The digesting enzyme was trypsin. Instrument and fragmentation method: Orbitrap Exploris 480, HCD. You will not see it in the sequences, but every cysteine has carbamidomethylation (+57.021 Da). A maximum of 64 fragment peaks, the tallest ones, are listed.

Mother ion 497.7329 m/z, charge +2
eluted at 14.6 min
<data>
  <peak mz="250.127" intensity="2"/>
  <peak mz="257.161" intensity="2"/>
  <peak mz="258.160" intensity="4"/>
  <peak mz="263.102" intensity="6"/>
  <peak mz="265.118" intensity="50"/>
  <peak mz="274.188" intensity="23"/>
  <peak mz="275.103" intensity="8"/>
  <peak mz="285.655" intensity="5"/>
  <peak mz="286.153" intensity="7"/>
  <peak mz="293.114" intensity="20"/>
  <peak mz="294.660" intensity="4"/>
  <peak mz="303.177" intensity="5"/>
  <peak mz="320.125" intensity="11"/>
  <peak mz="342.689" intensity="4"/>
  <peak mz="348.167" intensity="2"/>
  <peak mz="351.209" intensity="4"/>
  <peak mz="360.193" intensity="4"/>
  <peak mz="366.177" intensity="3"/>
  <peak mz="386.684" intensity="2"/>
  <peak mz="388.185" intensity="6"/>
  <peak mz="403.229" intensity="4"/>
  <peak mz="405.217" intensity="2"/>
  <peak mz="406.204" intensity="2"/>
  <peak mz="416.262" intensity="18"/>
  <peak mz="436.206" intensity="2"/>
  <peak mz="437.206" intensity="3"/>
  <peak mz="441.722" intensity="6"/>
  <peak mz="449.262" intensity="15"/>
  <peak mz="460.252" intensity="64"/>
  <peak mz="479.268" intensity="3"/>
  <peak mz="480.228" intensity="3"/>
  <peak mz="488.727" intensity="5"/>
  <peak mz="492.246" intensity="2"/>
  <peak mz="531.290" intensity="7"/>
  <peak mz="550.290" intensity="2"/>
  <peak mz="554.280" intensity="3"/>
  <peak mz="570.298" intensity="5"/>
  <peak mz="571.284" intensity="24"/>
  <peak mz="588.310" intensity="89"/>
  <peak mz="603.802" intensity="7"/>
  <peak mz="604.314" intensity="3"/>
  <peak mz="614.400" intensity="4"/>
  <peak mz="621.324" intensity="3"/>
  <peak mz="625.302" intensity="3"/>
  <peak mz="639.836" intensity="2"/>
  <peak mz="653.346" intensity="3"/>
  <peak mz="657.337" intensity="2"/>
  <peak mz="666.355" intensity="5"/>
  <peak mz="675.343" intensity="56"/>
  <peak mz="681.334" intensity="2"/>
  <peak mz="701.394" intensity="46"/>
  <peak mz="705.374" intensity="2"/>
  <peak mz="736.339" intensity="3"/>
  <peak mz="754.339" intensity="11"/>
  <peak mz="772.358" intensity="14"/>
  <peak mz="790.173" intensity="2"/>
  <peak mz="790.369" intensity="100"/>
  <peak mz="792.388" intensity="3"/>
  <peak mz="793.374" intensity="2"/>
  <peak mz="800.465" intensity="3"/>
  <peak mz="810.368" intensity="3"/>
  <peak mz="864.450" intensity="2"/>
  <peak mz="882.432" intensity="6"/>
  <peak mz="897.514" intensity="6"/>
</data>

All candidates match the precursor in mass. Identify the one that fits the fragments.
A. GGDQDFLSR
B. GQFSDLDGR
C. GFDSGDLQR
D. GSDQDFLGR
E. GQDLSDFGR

Option C. Matched b and y ions: 0 for A, 1 for B, 8 for C, 0 for D and 0 for E.

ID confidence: 0.99
Annotation: y7 (790.37), y5 (588.31), y6 (675.34), y5-NH3 (571.28), y3 (416.26), y7-H2O (772.36), b3 (320.13), y4 (531.29), y2-NH3 (286.15), int(FD) (263.10), y2 (303.18), y5-H2O 2+ (285.66), y5-H2O (570.30), precursor-H2O 2+ (488.73), y5 2+ (294.66), y7-H2O 2+ (386.68), y6-H2O (657.34)